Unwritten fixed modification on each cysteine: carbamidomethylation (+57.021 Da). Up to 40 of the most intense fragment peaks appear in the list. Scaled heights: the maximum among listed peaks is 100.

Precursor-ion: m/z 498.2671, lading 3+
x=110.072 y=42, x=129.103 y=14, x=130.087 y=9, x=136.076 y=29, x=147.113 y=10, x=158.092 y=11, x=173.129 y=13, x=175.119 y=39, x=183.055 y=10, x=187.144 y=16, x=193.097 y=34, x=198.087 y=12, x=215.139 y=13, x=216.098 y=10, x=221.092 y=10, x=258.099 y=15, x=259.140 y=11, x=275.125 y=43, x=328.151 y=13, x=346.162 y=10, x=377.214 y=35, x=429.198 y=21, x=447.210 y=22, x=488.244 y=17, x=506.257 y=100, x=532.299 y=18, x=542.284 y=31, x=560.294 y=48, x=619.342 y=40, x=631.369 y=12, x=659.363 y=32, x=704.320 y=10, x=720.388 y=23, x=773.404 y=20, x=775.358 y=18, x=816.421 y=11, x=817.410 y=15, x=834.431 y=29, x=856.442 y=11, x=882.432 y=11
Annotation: 175.12 is y1 +R; 377.21 is y3 +TT; 506.26 is y4 +E; 619.34 is y5 +I; 720.39 is y6 +T; 834.43 is y7 +N; 275.13 is b2 +HH; 346.16 is b3 +A; 447.21 is b4 +T; 560.29 is b5 +L; 659.36 is b6 +V; 773.40 is b7 +N; 158.09 is y1-NH3; 259.14 is y2-NH3; 488.24 is y4-H2O; 816.42 is y7-H2O; 817.41 is y7-NH3; 328.15 is b3-H2O; 429.20 is b4-H2O; 542.28 is b5-H2O; 856.44 is b8-H2O; 532.30 is a5; 631.37 is a6; 187.14 is internal TL-CO; 198.09 is internal NT-H2O; 215.14 is internal TL; 216.10 is internal NT; 110.07 is immonium H
Peptide candidates: {"HHATLVNTIETTR": "99%"}
Precursor error: +0.1 ppm | Explained intensity: 79% | Backbone bonds with an ion: 10 of 12

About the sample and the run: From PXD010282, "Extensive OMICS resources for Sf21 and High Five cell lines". Organisms in this study: Spodoptera frugiperda and Trichoplusia ni. Sample details: strain: Sf21; material: cells; extract: tryptic peptides, high pH reversed-phase prefractionated; method: MaxQuant Andromeda peak list, HCD FTMS. Proteins were subjected to digestion with trypsin. Peaks come from MaxQuant's processed lists, in which most multiply charged fragments are given as 1+.